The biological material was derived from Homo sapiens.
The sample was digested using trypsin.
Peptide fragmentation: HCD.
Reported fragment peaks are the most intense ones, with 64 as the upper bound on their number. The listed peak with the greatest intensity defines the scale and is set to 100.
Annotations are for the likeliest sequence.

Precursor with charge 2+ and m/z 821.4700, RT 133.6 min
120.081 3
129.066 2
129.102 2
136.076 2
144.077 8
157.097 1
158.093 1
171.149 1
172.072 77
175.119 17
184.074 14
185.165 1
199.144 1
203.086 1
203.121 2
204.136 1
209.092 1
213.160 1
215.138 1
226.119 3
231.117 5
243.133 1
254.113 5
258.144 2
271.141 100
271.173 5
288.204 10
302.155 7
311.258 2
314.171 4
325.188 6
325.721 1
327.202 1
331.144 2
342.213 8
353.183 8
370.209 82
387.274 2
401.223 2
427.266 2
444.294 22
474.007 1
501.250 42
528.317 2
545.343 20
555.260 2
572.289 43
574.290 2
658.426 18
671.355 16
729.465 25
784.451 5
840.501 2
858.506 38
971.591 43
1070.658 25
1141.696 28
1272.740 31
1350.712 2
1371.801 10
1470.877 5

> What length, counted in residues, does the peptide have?
A total of 15 residues.

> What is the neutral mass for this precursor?
1640.925 Da, obtained as 2 × (m/z − 1.00728).

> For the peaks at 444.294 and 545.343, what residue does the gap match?
They sit 101.049 apart, and that matches threonine (T) (residue mass 101.048).

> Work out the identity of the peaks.
129.102 = internal GV-CO, 144.077 = a1, 157.097 = internal GV, 158.093 = y1-NH3, 171.149 = internal VV-CO, 172.072 = b1, 175.119 = y1, 185.165 = internal VL-CO, 199.144 = internal VV, 203.086 = internal MA, 203.121 = internal VM-CO, 213.160 = internal VL, 215.138 = internal LT, 231.117 = internal VM, 243.133 = internal LE, 254.113 = b2-NH3, 258.144 = internal TGV, 271.141 = b2, 288.204 = y2, 302.155 = internal VMA, 314.171 = internal LEA, 342.213 = a3, 353.183 = b3-NH3, 370.209 = b3, 387.274 = y3, 401.223 = internal VVMA, 427.266 = y4-NH3, 444.294 = y4, 501.250 = b4, 528.317 = y5-NH3, 545.343 = y5, 555.260 = b5-NH3, 572.289 = b5, 658.426 = y6, 671.355 = b6, 729.465 = y7, 840.501 = y8-H2O, 858.506 = y8, 971.591 = y9, 1070.658 = y10, 1141.696 = y11, 1272.740 = y12, 1371.801 = y13, 1470.877 = y14

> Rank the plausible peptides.
[+43.0058]-QVVMAVLEALTGVLR
How sure: confident, 99%
Competing matches: none close